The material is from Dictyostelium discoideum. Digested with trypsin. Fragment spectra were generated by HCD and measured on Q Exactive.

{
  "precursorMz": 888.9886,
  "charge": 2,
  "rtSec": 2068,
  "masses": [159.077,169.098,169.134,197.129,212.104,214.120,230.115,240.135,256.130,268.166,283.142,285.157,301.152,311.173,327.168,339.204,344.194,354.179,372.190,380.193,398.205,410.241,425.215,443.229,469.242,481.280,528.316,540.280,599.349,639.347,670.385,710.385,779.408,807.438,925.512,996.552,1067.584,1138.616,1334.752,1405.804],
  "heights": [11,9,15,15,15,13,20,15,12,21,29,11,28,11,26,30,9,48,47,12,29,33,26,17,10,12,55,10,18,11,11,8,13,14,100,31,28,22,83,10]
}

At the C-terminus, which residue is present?
K, that is, lysine.

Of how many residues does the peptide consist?
The peptide has 22 residues.

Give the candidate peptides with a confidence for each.
SAAAAAPVAAAPSAAAPAAAAK [99%]

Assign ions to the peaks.
159.08 (b2+) | 169.10 (AP internal) | 169.13 (PV-CO internal) | 197.13 (PV internal) | 212.10 (b3-H2O+) | 214.12 (AAA internal) | 230.12 (b3+) | 240.14 (AAP internal) | 256.13 (APS internal) | 268.17 (APV internal) | 283.14 (b4-H2O+) | 285.16 (AAAA internal) | 301.15 (b4+) | 311.17 (AAAP internal) | 327.17 (AAPS internal) | 339.20 (AAPV internal) | 344.19 (a5+) | 354.18 (b5-H2O+) | 372.19 (b5+) | 398.21 (PSAAA internal) | 410.24 (PVAAA internal) | 425.22 (b6-H2O+) | 443.23 (b6+) | 528.32 (y6+) | 540.28 (b7+) | 599.35 (y7+) | 639.35 (b8+) | 670.39 (y8+) | 710.39 (b9+) | 925.51 (y11+) | 996.55 (y12+) | 1067.58 (y13+) | 1138.62 (y14+) | 1334.75 (y16+) | 1405.80 (y17+)